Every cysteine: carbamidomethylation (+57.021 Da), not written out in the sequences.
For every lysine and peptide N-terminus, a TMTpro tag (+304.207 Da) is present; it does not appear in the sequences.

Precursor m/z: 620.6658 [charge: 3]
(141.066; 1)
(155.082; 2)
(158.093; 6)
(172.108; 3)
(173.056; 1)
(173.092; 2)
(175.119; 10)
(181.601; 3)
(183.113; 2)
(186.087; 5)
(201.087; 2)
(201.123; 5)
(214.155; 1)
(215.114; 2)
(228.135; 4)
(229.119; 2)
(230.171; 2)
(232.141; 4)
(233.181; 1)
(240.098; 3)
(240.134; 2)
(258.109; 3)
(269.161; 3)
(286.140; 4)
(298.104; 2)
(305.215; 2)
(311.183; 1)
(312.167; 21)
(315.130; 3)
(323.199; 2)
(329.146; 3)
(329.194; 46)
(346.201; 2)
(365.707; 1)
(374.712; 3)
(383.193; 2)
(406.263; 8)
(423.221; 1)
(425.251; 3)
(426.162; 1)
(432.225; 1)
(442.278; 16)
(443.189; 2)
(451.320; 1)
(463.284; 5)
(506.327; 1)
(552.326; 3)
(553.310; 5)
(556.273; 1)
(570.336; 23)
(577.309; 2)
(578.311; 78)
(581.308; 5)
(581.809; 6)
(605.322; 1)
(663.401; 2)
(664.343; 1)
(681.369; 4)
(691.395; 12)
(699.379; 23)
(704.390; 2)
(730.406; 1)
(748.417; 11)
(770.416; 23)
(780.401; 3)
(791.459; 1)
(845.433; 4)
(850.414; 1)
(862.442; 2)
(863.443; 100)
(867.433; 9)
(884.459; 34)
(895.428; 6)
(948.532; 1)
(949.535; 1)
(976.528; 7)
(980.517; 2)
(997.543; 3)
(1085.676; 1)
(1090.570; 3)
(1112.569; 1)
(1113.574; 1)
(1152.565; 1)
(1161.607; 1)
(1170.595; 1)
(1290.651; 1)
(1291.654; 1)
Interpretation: TGDLGDINAEQLPGR (99%)
Modified residues: only the fixed ones
Explained intensity: 88%
Bond coverage: 14 of 14
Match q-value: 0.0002
Source protein: Phospholipase A-2-activating protein (Plaa, P27612)
Position in protein: 326-340
Organism: Mus musculus
Precursor neutral mass: 1858.976 Da
Residues the ladder does not order: none
Explained peaks:
m/z 175.12: y1+ +R
m/z 232.14: y2+ +G
m/z 329.19: y3+ +P
m/z 442.28: y4+ +L
m/z 570.34: y5+ +Q
m/z 699.38: y6+ +E
m/z 770.42: y7+ +A
m/z 884.46: y8+ +N
m/z 997.54: y9+ +I
m/z 1112.57: y10+ +D
m/z 406.26: b1+ +T
m/z 463.28: b2+ +G
m/z 578.31: b3+ +D
m/z 691.40: b4+ +L
m/z 748.42: b5+ +G
m/z 863.44: b6+ +D
m/z 976.53: b7+ +I
m/z 1090.57: b8+ +N
m/z 1161.61: b9+ +A
m/z 1290.65: b10+ +E
m/z 158.09: y1-NH3+
m/z 215.11: y2-NH3+
m/z 311.18: y3-H2O+
m/z 312.17: y3-NH3+
m/z 425.25: y4-NH3+
m/z 553.31: y5-NH3+
m/z 681.37: y6-H2O+
m/z 867.43: y8-NH3+
m/z 980.52: y9-NH3+
m/z 1152.57: y11-NH3+
m/z 730.41: b5-H2O+
m/z 845.43: b6-H2O+
m/z 663.40: a4+
m/z 948.53: a7+
m/z 155.08: PG internal
m/z 173.06: GD internal
m/z 173.09: AE-CO internal
m/z 186.09: NA internal
m/z 201.09: AE internal
m/z 201.12: DL-CO internal
m/z 228.14: IN internal
m/z 229.12: DL internal
m/z 240.10: EQ-H2O internal
m/z 258.11: EQ internal
m/z 286.14: GDL internal
m/z 315.13: NAE internal
m/z 329.15: AEQ internal
m/z 443.19: NAEQ internal
m/z 305.22: tag ion
m/z 949.54: a7+ M+1
m/z 1113.57: y10+ M+1
m/z 1291.65: b10+ M+1

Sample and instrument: The biological source of the sample is Mus musculus. Recorded for this sample: multiplex: pooled TMTpro-16plex channels of mixed experimental conditions. Protease used: trypsin. Acquired on Orbitrap Eclipse with HCD.